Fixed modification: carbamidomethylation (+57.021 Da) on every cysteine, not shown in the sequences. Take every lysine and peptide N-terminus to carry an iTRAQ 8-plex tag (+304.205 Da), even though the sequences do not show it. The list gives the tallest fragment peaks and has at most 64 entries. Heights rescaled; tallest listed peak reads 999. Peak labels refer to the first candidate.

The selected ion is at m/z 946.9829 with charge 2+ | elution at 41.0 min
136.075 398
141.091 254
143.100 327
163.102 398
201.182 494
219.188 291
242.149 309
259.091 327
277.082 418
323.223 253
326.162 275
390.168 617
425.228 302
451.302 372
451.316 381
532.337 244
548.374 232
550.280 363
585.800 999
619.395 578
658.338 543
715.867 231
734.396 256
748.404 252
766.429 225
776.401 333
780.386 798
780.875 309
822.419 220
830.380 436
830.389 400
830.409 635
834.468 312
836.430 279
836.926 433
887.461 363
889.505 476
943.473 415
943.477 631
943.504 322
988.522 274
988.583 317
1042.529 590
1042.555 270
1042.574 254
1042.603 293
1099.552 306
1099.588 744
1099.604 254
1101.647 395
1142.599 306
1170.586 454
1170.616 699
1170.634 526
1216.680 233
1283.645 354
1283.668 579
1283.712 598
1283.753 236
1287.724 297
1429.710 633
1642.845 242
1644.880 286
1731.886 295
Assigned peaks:
658.338 b(3)
830.389 b(5)
943.477 b(6)
1042.555 b(7)
1099.552 b(8)
550.280 b(8)(2+)
1170.616 b(9)
585.800 b(9)(2+)
1283.668 b(10)
715.867 b(11)(2+)
780.386 b(12)(2+)
836.926 b(13)(2+)
887.461 b(14)(2+)
776.401 y(7)-18
1142.599 a(9)
242.149 int(GAI)
390.168 int(IM[Oxidation]E)
Peptide candidates:
1) THDGDIVGAIM[Oxidation]ELTT, confident
Molecular formula: C73[13C]7H133N20[15N]O29S; Monoisotopic mass: 1891.9504 Da; Error: +0.4 ppm; Stretches of unproven order: T1-D3, G4-D5

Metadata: The sample under study is from Arachis hypogaea. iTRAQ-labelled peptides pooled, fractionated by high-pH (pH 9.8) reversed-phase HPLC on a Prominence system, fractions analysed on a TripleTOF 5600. Recorded for this sample: run type: fraction series; material: shell; extract: high-pH reversed-phase peptide fraction; itraq channels: mixed treatment conditions. Proteolytic enzyme: trypsin. Spectra from TripleTOF 5600.